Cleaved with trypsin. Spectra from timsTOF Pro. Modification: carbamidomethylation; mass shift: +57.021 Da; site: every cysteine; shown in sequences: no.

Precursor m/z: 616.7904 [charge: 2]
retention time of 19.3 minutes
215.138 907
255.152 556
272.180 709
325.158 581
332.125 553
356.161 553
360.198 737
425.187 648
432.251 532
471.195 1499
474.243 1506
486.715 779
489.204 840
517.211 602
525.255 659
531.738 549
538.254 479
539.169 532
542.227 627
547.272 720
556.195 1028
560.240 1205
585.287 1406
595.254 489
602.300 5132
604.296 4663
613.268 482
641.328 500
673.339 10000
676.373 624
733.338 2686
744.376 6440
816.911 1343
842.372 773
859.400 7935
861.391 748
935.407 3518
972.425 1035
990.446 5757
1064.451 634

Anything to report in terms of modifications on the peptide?
No, there is none to report.

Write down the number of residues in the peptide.
Length: 11 residues.

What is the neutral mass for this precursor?
1231.566 Da. Working: subtract the proton mass 1.00728 from the m/z, then multiply by 2.

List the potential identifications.
EIMDAAQNQGR
P(correct): 99%
Other possibilities: n/a

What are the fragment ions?
215.138 -> a2; 356.161 -> b3-H2O; 360.198 -> y3; 471.195 -> b4-H2O; 474.243 -> y4; 486.715 -> y9-H2O²⁺; 489.204 -> b4; 542.227 -> b5-H2O; 560.240 -> b5; 602.300 -> y5; 613.268 -> b6-H2O; 673.339 -> y6; 744.376 -> y7; 842.372 -> y8-NH3; 859.400 -> y8; 972.425 -> y9-H2O; 990.446 -> y9